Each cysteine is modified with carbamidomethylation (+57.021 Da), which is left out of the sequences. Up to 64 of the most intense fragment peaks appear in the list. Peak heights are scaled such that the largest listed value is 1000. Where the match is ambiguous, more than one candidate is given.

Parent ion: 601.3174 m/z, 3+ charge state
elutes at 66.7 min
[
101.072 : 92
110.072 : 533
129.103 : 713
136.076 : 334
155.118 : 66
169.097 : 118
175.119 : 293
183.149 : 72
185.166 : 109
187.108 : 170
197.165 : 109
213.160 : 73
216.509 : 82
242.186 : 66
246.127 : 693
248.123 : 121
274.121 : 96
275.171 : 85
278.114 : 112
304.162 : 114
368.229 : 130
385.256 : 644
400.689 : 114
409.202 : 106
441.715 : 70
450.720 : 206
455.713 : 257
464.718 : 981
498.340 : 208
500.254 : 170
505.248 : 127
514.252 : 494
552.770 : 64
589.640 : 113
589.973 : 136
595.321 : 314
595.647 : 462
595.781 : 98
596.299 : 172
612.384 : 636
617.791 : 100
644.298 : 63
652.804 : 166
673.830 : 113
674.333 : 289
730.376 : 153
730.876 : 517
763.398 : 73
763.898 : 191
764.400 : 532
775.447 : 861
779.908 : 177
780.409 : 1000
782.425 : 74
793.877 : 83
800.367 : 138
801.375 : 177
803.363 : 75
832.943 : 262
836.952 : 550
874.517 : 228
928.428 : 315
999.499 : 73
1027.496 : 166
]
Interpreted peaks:
464.718: b7 2+
775.447: y6
385.256: y3
612.384: y5
110.072: H immonium
514.252: b8 2+
595.647: p-NH3 3+
136.076: Y immonium
928.428: b7
175.119: y1
832.943: y13 2+
455.713: b7-H2O 2+
874.517: y7
498.340: y4
652.804: b10 2+
1027.496: b8
800.367: b6
368.229: y3-NH3
505.248: b8-H2O 2+
400.689: b6 2+
278.114: int. YN
595.781: b9 2+
101.072: Q immonium
782.425: y12 2+
999.499: a8
644.298: b10-NH3 2+
Peptide: HTRFEEQVYNIPIR [99%]
Modified residues: none
Elemental formula: C81H124N24O23
Calculated monoisotopic mass: 1800.9271 Da
Error: +1.8 ppm
Backbone bonds with an ion: 9 of 13
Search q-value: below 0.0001
Organism: Mus musculus

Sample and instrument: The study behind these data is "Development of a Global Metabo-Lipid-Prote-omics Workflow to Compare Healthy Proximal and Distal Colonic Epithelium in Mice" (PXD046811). The sample originates from Mus musculus. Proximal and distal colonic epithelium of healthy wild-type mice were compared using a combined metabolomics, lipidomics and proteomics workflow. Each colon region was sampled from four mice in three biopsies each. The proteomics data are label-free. The sample: genotype: wild type; health: healthy. The digesting enzyme was trypsin. Peptides were fragmented with HCD and the spectra were recorded on Q Exactive HF-X.